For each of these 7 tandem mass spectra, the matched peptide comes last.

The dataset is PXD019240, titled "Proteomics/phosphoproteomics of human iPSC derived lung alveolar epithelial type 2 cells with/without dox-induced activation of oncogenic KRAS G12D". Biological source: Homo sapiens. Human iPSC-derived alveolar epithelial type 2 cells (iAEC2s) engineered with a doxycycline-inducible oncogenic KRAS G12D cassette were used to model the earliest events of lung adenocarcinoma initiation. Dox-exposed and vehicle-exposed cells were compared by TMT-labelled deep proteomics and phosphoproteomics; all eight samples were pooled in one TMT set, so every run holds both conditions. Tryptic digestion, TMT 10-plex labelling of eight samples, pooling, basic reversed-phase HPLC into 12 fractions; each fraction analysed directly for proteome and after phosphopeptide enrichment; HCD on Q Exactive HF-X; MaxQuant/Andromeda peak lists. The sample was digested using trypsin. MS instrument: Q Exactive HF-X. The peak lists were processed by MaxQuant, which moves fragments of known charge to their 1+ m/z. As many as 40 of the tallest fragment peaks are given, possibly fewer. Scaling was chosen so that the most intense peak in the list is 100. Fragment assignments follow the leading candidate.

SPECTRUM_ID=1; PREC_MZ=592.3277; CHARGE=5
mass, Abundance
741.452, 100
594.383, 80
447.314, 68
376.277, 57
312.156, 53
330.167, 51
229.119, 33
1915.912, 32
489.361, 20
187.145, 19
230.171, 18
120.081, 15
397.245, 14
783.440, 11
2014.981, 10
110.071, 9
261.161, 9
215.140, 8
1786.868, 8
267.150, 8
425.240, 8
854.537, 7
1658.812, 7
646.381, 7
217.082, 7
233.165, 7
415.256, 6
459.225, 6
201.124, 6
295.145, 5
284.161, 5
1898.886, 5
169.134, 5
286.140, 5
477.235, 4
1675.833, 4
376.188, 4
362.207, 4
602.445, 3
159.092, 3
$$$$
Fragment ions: 110.071 Imm-H; 159.092 Imm-W; 230.171 cleaved tag; 376.277 y1; 489.361 y2; 602.445 y3; 646.381 b4; 783.440 b5; 1658.812 b12; 1786.868 b13; 1898.886 b14-NH3; 1915.912 b14; 2014.981 b15
Proposed peptide: (+229.16)-MTALHWATEHNHQEVVELLIK(+229.16) 0.90

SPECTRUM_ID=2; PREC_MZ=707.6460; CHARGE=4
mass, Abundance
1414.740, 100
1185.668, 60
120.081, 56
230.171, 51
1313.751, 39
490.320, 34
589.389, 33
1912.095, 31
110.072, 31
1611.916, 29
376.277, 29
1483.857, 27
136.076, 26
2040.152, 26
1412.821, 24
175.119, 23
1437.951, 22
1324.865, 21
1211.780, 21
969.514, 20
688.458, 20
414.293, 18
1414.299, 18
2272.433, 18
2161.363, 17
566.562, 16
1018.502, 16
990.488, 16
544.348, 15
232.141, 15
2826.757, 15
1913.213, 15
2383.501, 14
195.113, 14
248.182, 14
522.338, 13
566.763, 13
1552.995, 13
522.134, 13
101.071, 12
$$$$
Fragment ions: 101.071 Imm-Q; 175.119 y1; 230.171 cleaved tag; 990.488 y8; 1313.751 b8; 1412.821 b9; 1483.857 b10; 1611.916 b11
Proposed peptide: (+229.16)-EK(+229.16)PGQVSEVAQLISQTLEQER 0.90

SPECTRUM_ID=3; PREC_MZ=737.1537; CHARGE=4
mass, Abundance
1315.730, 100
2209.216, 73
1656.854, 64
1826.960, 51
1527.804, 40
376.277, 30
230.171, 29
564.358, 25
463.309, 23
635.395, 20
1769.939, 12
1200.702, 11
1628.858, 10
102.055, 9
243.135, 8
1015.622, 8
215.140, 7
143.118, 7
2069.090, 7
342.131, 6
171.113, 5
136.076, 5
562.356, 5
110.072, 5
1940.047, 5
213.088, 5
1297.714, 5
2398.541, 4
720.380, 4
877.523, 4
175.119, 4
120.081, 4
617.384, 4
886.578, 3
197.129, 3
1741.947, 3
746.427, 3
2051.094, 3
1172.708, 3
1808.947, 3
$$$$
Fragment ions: 102.055 Imm-E; 143.118 internal-IG-CO; 171.113 internal-IG; 213.088 internal-DP; 215.140 internal-EI-CO; 230.171 cleaved tag; 243.135 internal-EI; 342.131 internal-PDE; 376.277 y1; 463.309 y2; 564.358 y3; 617.384 y4-H2O; 635.395 y4; 746.427 y5-H2O; 877.523 y6; 886.578 b4; 1015.622 b5; 1172.708 a7; 1200.702 b7; 1297.714 b8-H2O; 1315.730 b8; 1527.804 b10; 1628.858 a11; 1656.854 b11; 1741.947 a12; 1769.939 b12; 1808.947 b13-H2O; 1826.960 b13; 1940.047 b14; 2051.094 b15-H2O; 2069.090 b15
Proposed peptide: (+229.16)-AVK(+229.16)EEGQDPDEIGIELEATSK(+229.16) 0.99

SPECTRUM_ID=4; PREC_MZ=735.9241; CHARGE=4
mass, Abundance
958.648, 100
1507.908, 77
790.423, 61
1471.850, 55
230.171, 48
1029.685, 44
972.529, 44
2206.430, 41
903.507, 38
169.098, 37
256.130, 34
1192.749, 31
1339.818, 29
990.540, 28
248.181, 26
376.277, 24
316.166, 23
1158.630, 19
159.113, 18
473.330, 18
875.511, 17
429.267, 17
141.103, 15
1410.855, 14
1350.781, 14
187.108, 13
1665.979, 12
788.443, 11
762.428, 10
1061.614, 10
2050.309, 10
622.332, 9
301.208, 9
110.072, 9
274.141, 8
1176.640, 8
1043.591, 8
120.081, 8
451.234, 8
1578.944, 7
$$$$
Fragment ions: 120.081 Imm-F; 141.103 internal-AP-CO; 159.113 internal-SV-CO; 169.098 internal-AP; 187.108 internal-SV; 230.171 cleaved tag; 256.130 internal-SPA; 274.141 internal-SVS; 316.166 internal-PAF; 376.277 y1; 622.332 b6; 762.428 a8; 790.423 b8; 875.511 a9; 903.507 b9; 958.648 y4; 972.529 b10-H2O; 990.540 b10; 1029.685 y5; 1158.630 b12-H2O; 1176.640 b12; 1192.749 y6; 1339.818 y7; 1410.855 y8; 1507.908 y9; 1578.944 y10; 1665.979 y11
Proposed peptide: (+42.01)-AAPRPSPAISVSVSAPAFYAPQK(+229.16)K(+229.16) 0.99

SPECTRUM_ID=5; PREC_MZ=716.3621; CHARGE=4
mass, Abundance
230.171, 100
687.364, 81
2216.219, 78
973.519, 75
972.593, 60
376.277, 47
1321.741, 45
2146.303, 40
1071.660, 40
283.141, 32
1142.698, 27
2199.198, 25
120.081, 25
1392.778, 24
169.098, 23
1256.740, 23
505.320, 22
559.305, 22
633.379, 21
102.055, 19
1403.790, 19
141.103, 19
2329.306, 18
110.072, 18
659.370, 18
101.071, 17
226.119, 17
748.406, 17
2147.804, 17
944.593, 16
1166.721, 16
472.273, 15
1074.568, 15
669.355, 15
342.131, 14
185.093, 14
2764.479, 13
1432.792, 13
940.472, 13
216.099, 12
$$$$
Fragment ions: 101.071 Imm-Q; 102.055 Imm-E; 120.081 Imm-F; 230.171 cleaved tag; 283.141 internal-PGQ; 376.277 y1; 472.273 b3; 505.320 y2; 559.305 b4; 633.379 y3; 659.370 a5; 669.355 b5-H2O; 687.364 b5; 748.406 y4; 940.472 b8-H2O; 973.519 y6; 1074.568 y7
Proposed peptide: (+229.16)-QGGSQPSSFSPGQSQVTPQDQEK(+229.16) 0.90

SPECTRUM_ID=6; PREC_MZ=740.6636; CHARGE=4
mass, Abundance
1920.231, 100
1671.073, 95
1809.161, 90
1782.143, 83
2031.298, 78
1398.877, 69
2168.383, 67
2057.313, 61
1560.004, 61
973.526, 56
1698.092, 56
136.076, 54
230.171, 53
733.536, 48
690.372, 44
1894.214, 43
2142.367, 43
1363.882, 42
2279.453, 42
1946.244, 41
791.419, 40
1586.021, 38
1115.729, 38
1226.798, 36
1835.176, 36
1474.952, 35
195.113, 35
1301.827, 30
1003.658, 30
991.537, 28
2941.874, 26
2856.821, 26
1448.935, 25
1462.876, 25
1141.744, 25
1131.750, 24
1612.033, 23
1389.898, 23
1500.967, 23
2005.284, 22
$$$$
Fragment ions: 136.076 Imm-Y; 230.171 cleaved tag; 690.372 b4; 733.536 y2; 791.419 b5; 973.526 b7-H2O; 991.537 b7; 1131.750 y6; 1301.827 y8-CH4SO; 1398.877 y9-CH4SO; 1462.876 y9
Proposed peptide: (+229.16)-MTLDTLSIYETPSM(+15.99)GLLDK(+229.16)K(+229.16) 0.90

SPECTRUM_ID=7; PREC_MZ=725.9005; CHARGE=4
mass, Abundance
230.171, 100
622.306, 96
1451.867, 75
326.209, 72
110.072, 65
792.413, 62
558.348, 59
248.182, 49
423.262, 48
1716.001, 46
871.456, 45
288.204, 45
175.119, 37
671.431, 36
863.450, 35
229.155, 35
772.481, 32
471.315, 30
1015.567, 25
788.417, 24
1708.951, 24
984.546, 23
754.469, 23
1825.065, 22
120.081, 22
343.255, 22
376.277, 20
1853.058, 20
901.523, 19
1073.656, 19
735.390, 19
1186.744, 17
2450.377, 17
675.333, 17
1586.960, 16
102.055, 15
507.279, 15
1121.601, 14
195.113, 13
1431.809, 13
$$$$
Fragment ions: 102.055 Imm-E; 110.072 Imm-H; 175.119 y1; 230.171 cleaved tag; 288.204 y2; 343.255 b1; 471.315 b2; 558.348 b3; 671.431 b4; 675.333 y5; 754.469 b5-H2O; 772.481 b5; 788.417 y6; 871.456 y7-CH4SO; 901.523 b6; 984.546 y8-CH4SO; 1015.567 b7; 1121.601 y9-CH4SO; 1586.960 b10; 1708.951 y12-CH4SO; 1716.001 b11; 1825.065 a12; 1853.058 b12
Proposed peptide: (+229.16)-LQSLTENLTK(+229.16)EHLM(+15.99)LEEELR 0.99